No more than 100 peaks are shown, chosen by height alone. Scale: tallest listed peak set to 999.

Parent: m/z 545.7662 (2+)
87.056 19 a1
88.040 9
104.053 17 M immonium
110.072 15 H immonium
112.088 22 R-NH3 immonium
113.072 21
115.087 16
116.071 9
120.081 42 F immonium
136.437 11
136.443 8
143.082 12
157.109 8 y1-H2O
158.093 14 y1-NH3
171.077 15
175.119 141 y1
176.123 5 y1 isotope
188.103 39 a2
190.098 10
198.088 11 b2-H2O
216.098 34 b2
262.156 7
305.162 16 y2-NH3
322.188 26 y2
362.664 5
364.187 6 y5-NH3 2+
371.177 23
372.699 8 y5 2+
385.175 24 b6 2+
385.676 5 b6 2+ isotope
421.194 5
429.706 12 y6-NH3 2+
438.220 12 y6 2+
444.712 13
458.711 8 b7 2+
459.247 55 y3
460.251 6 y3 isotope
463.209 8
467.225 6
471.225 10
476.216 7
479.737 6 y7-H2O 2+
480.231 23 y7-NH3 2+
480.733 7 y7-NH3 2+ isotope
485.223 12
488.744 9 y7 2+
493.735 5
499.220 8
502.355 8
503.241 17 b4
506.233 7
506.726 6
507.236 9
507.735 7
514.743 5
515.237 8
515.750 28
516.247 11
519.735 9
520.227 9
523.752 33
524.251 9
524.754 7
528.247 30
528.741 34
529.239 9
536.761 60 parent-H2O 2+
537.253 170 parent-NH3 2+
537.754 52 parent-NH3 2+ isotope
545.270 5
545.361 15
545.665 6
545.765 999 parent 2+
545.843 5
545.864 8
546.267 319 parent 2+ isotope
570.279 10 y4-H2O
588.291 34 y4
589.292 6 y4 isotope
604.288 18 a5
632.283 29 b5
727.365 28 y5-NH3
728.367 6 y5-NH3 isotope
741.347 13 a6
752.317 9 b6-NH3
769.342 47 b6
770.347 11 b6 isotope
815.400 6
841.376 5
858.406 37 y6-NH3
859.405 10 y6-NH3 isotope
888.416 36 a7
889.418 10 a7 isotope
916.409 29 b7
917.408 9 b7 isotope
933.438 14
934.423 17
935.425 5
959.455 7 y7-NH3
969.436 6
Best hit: NTMREHFR, probability 0.99
Mods: none
Elemental formula: C45H71N17O13S
Calculated monoisotopic mass: 1089.5138 Da
Explained intensity: 82%
Cleavages seen: 7 of 7
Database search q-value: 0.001
Species: Candidatus Nitrospira
Residues the ladder does not order: none

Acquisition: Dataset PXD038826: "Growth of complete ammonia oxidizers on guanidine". The sample was sourced from Candidatus Nitrospira inopinata. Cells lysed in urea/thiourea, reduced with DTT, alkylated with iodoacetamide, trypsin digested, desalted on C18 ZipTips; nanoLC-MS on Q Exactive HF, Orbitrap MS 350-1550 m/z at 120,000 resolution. The proteins underwent trypsin digestion. Acquisition: HCD on Q Exactive HF.